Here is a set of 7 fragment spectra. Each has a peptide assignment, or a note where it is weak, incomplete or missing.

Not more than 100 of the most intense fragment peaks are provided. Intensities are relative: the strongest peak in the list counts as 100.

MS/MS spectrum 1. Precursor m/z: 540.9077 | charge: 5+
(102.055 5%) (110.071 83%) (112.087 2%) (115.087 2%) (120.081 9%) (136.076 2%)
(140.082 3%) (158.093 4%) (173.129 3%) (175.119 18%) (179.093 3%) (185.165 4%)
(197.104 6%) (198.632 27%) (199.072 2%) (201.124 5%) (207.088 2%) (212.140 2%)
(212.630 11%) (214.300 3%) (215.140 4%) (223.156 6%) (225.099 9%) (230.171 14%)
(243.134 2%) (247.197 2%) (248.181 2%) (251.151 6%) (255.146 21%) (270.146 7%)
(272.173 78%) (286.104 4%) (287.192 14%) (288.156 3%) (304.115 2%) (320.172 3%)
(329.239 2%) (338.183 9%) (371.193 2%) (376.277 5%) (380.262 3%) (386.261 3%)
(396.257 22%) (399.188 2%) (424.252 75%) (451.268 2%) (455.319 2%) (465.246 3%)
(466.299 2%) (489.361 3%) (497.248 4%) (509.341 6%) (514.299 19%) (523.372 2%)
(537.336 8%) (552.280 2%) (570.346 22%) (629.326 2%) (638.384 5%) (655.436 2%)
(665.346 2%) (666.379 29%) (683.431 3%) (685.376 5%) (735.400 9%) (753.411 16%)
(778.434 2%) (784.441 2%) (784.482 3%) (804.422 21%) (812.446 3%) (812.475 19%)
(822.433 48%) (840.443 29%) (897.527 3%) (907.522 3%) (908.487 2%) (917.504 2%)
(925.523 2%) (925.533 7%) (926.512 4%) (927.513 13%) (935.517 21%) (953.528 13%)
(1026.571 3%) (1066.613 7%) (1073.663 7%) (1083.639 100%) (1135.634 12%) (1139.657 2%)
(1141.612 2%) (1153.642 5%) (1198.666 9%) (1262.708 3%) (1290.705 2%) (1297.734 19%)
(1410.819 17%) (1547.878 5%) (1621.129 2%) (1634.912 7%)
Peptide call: [+229.1629]-GHLESSLLSHLVDPK[+229.1629]DLEPR, 99%
Modifications: a TMT 6/10/11-plex tag on the N-terminus and a TMT 6/10/11-plex tag on K15
Neutral mass: 2699.502 Da
Annotated peaks: immonium E 102.055; immonium H 110.071; immonium R-17 112.087; y1-17 158.093; internal SL-28 173.129; y1 175.119; internal SH-28 197.104; internal SL 201.124; internal SH-18 207.088; b2^2+ 212.630; internal LE-28 215.140; internal HL-28 223.156; internal SH 225.099; cleaved tag 230.171; internal LE 243.134; internal HL 251.151; y2-17 255.146; internal SSL-18 270.146; y2 272.173; internal ESS-18 286.104; b1 287.192; internal SSL 288.156; internal ESS 304.115; internal LSH-18 320.172; internal LSH 338.183; a2 396.257; b2 424.252; internal LLSH 451.268; internal PK[+229.1629] 455.319; internal HLVD 465.246; a3 509.341; y4 514.299; b3 537.336; internal DPK[+229.1629] 570.346; y5 629.326; a4 638.384; b4 666.379; internal PK[+229.1629]DL 683.431; internal DPK[+229.1629]D 685.376; b5-18 735.400; b5 753.411; a6 812.446; internal PK[+229.1629]DLE 812.475; b6-18 822.433; b6 840.443; a7 925.533; b7-18 935.517; b7 953.528; b8 1066.613; y7 1083.639; b9-18 1135.634; b9 1153.642; y8 1198.666; a10 1262.708; b10 1290.705; y9 1297.734; y10 1410.819; y11 1547.878; y12 1634.912

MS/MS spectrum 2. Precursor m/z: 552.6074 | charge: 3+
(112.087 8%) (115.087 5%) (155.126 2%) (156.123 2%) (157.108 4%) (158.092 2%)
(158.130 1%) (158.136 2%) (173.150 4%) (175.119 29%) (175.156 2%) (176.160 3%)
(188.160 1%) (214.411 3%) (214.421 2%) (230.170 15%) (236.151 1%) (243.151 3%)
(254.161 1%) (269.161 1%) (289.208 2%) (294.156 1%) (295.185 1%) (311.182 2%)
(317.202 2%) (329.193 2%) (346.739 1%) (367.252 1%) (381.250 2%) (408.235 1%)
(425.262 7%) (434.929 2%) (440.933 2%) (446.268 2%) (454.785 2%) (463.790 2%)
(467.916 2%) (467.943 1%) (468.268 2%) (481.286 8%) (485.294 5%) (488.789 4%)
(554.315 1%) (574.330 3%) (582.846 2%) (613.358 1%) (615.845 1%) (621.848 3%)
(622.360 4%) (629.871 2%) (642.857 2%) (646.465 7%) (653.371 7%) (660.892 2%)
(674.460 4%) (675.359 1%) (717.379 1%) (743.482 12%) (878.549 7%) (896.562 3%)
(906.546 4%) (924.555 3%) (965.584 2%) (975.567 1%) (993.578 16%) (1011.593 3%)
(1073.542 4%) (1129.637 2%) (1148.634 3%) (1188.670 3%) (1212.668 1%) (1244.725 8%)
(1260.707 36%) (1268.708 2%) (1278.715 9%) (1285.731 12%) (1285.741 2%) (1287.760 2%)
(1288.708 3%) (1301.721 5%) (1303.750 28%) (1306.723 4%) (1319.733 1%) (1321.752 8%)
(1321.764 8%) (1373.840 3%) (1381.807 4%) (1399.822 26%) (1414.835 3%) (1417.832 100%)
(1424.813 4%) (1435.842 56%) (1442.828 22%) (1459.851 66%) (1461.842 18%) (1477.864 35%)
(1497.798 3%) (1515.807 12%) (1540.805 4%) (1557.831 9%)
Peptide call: [+229.1629]-SK[+229.1629]S[+79.9663]YS[+79.9663]PGRR, 85% or something else, 15%
Modifications: a TMT 6/10/11-plex tag on the N-terminus, a TMT 6/10/11-plex tag on K2, phosphorylation on S3 and phosphorylation on S5
Neutral mass: 1654.800 Da
Annotated peaks: immonium R-17 112.087; y1-18 157.108; y1-17 158.092; y1 175.119; cleaved tag 230.170; y4^2+ 243.151; a1 289.208; b1 317.202; y4-17 468.268; y4 485.294; y5-98 554.315; a2 646.465; b2 674.460; y6-98 717.379; b3-98 743.482; b4-98 906.546; b5-98 1073.542

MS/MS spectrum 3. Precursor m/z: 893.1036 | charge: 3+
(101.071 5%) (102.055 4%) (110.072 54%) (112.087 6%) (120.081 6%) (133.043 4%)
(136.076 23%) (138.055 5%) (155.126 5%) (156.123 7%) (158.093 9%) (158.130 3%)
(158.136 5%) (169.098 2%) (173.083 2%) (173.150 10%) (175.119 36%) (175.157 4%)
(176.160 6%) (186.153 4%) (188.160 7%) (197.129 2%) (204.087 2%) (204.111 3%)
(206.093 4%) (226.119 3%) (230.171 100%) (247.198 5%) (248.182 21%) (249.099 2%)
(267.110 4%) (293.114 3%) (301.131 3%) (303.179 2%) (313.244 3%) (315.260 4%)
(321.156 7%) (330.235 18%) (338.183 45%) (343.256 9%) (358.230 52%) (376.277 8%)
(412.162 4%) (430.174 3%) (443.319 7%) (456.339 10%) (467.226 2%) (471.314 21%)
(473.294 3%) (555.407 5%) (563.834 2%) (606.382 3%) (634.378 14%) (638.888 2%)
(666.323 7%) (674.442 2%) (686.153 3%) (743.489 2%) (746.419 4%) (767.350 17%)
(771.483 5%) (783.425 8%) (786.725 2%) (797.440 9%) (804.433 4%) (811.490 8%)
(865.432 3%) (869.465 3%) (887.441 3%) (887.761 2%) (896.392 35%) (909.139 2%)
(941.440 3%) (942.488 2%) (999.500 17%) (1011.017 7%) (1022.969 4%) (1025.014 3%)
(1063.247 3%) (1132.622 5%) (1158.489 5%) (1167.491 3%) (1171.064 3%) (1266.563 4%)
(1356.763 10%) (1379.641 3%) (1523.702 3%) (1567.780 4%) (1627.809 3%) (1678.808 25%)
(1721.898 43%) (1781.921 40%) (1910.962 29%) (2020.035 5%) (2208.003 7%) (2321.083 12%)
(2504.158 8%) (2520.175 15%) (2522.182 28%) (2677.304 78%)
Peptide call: [+229.1629]-QIYYSDK[+229.1629]YFDEHYEYR, 99%
Modifications: a TMT 6/10/11-plex tag on the N-terminus and a TMT 6/10/11-plex tag on K7
Neutral mass: 2676.289 Da
Annotated peaks: immonium Q 101.071; immonium E 102.055; immonium H 110.072; immonium R-17 112.087; immonium F 120.081; immonium Y 136.076; y1-17 158.093; y1 175.119; cleaved tag 230.171; internal EH-18 249.099; internal EH 267.110; internal YE 293.114; internal HY 301.131; y2-17 321.156; a1 330.235; y2 338.183; b1 358.230; internal EHY-18 412.162; internal EHY 430.174; a2 443.319; y3 467.226; b2 471.314; internal DK[+229.1629] 473.294; a3 606.382; b3 634.378; y5 767.350; internal DK[+229.1629]YF 783.425; b4 797.440; y6 896.392; b6 999.500; y8 1158.489; b7 1356.763; y10 1678.808; b10 1781.921; b11 1910.962; p 2677.304

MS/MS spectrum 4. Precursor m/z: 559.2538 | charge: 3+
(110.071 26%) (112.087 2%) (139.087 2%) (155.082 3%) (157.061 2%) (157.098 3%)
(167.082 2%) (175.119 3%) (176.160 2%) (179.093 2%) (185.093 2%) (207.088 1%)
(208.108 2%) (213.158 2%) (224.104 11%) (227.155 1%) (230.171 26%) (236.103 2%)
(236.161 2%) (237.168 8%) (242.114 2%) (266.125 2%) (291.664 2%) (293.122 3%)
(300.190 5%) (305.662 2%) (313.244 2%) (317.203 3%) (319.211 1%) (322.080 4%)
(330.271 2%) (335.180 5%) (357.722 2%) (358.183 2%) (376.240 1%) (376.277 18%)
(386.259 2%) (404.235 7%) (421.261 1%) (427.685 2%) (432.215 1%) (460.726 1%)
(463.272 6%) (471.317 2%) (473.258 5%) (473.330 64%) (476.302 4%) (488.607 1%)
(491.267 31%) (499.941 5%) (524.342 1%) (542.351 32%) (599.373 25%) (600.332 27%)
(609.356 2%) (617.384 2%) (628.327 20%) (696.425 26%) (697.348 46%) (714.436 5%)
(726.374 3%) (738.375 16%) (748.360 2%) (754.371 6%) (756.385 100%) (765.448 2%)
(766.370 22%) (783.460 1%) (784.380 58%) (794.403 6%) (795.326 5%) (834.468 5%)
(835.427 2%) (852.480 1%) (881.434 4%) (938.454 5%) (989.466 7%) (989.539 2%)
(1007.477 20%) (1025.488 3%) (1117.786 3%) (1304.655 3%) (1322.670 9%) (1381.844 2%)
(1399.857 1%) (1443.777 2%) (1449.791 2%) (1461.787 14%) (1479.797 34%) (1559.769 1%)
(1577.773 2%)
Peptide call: [+229.1629]-SSSHS[+79.9663]SPGS[+79.9663]PK[+229.1629], 75% or [+229.1629]-SSSHSS[+79.9663]PGS[+79.9663]PK[+229.1629], 25%
Too few site-determining ions to place the modification firmly.
Neutral mass: 1674.740 Da
Annotated peaks under the best match: immonium H 110.071; internal PG 155.082; internal SP-28 157.098; internal SP-18 167.082; internal SP 185.093; internal SPG-18 224.104; cleaved tag 230.171; y2^2+ 237.168; internal SPG 242.114; y4-98^2+ 300.190; b4-18^2+ 305.662; b1 317.203; internal PGS[+79.9663] 322.080; a2 376.240; y1 376.277; b2 404.235; y6-18^2+ 432.215; a3 463.272; b3-18 473.258; y2 473.330; b3 491.267; y3-98 542.351; y4-98 599.373; a4 600.332; b4 628.327; y5-98 696.425; y4 697.348; y6-98 783.460; b6-98 784.380; y5 794.403; b5 795.326; y6 881.434; b8-98 938.454

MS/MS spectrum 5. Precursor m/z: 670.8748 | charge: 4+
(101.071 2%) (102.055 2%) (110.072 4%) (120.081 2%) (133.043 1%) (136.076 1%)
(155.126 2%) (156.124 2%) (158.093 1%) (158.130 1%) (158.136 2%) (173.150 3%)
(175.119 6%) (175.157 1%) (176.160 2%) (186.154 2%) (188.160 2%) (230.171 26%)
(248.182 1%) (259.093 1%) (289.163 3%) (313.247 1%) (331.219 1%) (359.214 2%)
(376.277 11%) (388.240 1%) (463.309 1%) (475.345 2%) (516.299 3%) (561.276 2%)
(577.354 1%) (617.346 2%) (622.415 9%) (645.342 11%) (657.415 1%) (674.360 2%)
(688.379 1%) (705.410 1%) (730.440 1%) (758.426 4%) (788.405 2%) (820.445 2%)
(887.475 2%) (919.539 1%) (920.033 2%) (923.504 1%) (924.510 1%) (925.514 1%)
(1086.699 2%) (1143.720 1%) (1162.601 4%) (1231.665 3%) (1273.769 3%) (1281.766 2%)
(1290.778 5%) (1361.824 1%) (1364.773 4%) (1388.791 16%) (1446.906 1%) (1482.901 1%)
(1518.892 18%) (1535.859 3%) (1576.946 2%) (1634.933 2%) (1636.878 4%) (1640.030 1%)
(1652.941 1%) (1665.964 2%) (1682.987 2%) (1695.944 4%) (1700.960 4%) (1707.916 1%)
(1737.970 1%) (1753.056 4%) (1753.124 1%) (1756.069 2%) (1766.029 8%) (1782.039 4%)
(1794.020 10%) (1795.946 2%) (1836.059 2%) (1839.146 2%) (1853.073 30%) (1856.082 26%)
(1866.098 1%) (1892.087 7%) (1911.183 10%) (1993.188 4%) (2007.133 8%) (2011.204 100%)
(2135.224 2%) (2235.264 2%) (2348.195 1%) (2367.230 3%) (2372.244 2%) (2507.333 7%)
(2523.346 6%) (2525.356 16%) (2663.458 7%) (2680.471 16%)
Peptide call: [+229.1629]-EGWK[+229.1629]K[+229.1629]SDFQVNLNNASR, 90%
Modifications: a TMT 6/10/11-plex tag on the N-terminus, a TMT 6/10/11-plex tag on K4 and a TMT 6/10/11-plex tag on K5
Neutral mass: 2679.470 Da
Annotated peaks: immonium Q 101.071; immonium E 102.055; immonium F 120.081; y1-17 158.093; y1 175.119; cleaved tag 230.171; a1 331.219; b1 359.214; a2 388.240; y5 561.276; y6 674.360; y7 788.405; y8 887.475; y10 1162.601; b7 1518.892; b8 1665.964; a9 1766.029; b9 1794.020; b11 2007.133; p 2680.471

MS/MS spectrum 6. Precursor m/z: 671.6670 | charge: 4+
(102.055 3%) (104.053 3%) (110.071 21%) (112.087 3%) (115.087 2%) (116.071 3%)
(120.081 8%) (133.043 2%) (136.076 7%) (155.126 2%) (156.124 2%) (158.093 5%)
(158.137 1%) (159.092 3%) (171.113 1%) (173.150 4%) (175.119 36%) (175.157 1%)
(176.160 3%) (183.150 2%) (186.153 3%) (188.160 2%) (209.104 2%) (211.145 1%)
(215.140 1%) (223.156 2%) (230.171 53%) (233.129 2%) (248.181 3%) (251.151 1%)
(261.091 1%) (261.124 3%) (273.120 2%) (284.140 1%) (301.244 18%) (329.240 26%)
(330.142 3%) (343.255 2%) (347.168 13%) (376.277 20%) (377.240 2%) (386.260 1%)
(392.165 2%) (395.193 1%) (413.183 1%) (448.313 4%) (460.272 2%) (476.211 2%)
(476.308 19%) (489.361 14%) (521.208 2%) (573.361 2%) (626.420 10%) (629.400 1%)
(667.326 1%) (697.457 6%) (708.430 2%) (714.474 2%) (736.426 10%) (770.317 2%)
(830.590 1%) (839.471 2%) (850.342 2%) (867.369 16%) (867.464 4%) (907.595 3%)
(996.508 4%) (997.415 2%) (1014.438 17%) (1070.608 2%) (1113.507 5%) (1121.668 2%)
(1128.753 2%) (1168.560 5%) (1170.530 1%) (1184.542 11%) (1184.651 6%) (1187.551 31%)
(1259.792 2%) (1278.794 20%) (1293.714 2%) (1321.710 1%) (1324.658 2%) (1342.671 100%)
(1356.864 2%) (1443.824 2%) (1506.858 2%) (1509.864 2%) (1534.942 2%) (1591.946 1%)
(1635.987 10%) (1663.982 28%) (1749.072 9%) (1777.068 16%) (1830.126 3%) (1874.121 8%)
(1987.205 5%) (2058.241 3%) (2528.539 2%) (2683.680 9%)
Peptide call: [+229.1629]-WAGK[+229.1629]K[+229.1629]FEEIPIAHIK[+229.1629], 99%
Modifications: a TMT 6/10/11-plex tag on the N-terminus, a TMT 6/10/11-plex tag on K4, a TMT 6/10/11-plex tag on K5 and a TMT 6/10/11-plex tag on K15
Neutral mass: 2682.639 Da
Annotated peaks: immonium E 102.055; immonium H 110.071; immonium F 120.081; immonium W 159.092; cleaved tag 230.171; y1 376.277; y2 489.361; y3 626.420; y4 697.457; y6 907.595; b7 1534.942; a8 1635.987; b8 1663.982; a9 1749.072; b9 1777.068; b10 1874.121; b11 1987.205; b12 2058.241

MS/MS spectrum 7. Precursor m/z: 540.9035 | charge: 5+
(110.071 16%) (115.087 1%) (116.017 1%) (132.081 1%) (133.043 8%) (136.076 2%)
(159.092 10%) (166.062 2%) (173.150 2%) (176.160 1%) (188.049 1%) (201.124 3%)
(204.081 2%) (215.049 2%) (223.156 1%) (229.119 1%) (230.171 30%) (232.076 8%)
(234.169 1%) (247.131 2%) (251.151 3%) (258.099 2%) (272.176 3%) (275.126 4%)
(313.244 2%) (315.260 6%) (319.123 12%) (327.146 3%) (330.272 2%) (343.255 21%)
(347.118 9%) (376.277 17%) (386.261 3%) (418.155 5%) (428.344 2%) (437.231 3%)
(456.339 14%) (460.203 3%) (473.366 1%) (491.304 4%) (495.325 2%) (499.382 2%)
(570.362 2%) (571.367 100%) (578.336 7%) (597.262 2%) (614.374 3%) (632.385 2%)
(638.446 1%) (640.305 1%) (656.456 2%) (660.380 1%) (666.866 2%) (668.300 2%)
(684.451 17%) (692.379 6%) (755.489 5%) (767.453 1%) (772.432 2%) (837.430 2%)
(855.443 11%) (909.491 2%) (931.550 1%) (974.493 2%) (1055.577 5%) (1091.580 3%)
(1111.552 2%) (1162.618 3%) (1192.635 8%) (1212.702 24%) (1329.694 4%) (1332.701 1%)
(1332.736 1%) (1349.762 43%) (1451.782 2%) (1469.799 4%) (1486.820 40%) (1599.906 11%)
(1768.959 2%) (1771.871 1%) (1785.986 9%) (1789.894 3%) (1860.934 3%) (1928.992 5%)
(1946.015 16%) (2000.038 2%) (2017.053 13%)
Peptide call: [+229.1629]-LLDIAC[+57.0215]WIHHK[+229.1629]YNSDK[+229.1629], 99%
Modifications: a TMT 6/10/11-plex tag on the N-terminus, carbamidomethylation on C6, a TMT 6/10/11-plex tag on K11 and a TMT 6/10/11-plex tag on K16
Neutral mass: 2699.481 Da
Annotated peaks: immonium H 110.071; immonium C(cam) 133.043; immonium Y 136.076; immonium W 159.092; internal LD-28 201.124; internal AC[+57.0215]-28 204.081; internal IH-28 223.156; internal LD 229.119; cleaved tag 230.171; internal AC[+57.0215] 232.076; internal HH-28 247.131; internal IH 251.151; internal HH 275.126; a1 315.260; internal C[+57.0215]W-28 319.123; b1 343.255; internal C[+57.0215]W 347.118; y1 376.277; internal AC[+57.0215]W 418.155; a2 428.344; internal WIH 437.231; b2 456.339; internal C[+57.0215]WI 460.203; y2 491.304; internal HK[+229.1629] 495.325; b3 571.367; y3 578.336; internal C[+57.0215]WIH 597.262; internal HHK[+229.1629] 632.385; a4 656.456; y7-17^2+ 666.866; b4 684.451; y4 692.379; b5 755.489; internal HK[+229.1629]YN 772.432; y5-18 837.430; y5 855.443; y6 1212.702; y7-17 1332.736; y7 1349.762; y8-17 1469.799; y8 1486.820; y9 1599.906; y10-17 1768.959; y10 1785.986; y11-17 1928.992; y11 1946.015; y12-17 2000.038; y12 2017.053

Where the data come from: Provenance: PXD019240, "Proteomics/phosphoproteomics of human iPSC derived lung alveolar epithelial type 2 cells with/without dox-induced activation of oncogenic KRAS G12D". Sample organism: Homo sapiens. Proteolysis: trypsin. Which instrument? Q Exactive HF-X. Note that fragments of known charge are reported as if singly charged.